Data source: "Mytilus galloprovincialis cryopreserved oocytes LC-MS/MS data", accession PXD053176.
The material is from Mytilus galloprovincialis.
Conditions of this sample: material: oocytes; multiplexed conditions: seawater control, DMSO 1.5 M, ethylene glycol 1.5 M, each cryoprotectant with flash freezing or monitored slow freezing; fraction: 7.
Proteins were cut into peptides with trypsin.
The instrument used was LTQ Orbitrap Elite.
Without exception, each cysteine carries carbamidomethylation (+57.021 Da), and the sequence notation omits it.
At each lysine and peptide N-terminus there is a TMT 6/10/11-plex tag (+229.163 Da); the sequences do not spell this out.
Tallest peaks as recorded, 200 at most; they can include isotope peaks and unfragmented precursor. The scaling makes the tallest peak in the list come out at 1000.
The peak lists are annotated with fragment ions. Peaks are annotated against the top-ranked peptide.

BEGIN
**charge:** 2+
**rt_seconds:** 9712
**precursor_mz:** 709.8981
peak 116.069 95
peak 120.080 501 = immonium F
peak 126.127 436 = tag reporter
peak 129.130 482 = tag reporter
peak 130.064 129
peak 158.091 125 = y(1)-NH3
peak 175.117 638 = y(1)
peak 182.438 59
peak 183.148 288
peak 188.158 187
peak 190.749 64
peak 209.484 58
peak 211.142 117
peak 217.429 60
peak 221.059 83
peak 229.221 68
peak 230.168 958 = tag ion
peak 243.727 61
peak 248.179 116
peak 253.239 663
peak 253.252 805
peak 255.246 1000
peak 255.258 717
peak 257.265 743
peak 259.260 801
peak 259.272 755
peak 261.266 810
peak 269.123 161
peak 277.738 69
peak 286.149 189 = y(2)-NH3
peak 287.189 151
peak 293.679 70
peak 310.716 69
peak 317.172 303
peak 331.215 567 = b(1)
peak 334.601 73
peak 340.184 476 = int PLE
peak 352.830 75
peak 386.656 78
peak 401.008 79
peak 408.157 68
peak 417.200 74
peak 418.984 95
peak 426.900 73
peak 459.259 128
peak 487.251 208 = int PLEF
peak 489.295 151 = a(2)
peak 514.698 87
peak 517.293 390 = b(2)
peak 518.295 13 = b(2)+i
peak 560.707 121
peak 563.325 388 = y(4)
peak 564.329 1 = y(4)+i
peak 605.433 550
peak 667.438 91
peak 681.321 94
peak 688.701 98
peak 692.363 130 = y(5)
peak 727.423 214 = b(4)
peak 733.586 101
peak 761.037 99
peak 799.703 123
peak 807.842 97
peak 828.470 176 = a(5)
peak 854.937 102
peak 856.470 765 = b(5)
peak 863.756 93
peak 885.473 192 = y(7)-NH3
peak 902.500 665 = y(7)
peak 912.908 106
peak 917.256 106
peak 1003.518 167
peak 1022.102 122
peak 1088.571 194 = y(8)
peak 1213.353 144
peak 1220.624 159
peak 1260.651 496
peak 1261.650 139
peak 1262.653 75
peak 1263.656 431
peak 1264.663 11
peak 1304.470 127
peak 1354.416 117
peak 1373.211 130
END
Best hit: TWPLEFLQR
Confidence: 98%
Calculated mass: 1417.7921 Da
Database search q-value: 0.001
Source protein: Valacyclovir hydrolase (MGAL_10B057129, A0A8B6FH65)
Organism: Mytilus galloprovincialis
Neutral mass: 1417.782 Da